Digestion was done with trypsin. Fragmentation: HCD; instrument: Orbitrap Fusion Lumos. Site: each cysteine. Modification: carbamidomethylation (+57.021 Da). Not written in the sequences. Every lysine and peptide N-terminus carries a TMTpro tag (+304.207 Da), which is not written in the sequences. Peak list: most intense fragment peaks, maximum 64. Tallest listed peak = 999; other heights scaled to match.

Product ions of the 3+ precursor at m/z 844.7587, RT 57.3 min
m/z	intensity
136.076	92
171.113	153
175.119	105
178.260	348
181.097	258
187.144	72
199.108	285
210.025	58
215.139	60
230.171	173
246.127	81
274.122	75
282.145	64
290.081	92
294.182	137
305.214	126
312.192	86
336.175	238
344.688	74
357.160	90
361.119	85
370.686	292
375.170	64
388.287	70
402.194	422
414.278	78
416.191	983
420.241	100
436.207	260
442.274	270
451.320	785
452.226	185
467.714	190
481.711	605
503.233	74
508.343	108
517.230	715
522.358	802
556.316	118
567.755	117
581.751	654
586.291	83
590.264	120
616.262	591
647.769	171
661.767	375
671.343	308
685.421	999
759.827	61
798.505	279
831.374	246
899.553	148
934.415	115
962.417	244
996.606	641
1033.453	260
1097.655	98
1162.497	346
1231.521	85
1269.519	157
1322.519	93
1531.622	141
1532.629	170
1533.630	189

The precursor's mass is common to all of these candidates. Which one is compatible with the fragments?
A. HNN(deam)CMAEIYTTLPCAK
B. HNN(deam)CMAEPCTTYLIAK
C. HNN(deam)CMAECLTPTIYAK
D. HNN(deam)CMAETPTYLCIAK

Answer: C

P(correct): 0.90
Lower-ranked matches: HN(deam)NCMAECLTPTIYAK, 0.05
Peak annotations, assuming the first:
mz,ion
136.076,imm. Y
171.113,internal TP-CO
181.097,internal TP-H2O
187.144,internal LT-CO
199.108,internal TP
215.139,internal LT
246.127,internal CL-CO
274.122,internal CL
290.081,internal EC
294.182,internal LTP-H2O
305.214,tag ion
312.192,internal LTP
336.175,b3^2+
357.160,internal CLT-H2O
361.119,internal AEC
375.170,internal CLT
414.278,a1
416.191,b4^2+
442.274,b1
451.320,y1
481.711,b5^2+
517.230,b6^2+
522.358,y2
556.316,b2
581.751,b7^2+
661.767,b8^2+
671.343,b3
685.421,y3
759.827,b10-H2O^2+
798.505,y4
831.374,b4
899.553,y5
934.415,a5
962.417,b5
996.606,y6
1033.453,b6
1097.655,y7
1162.497,b7
1322.519,b8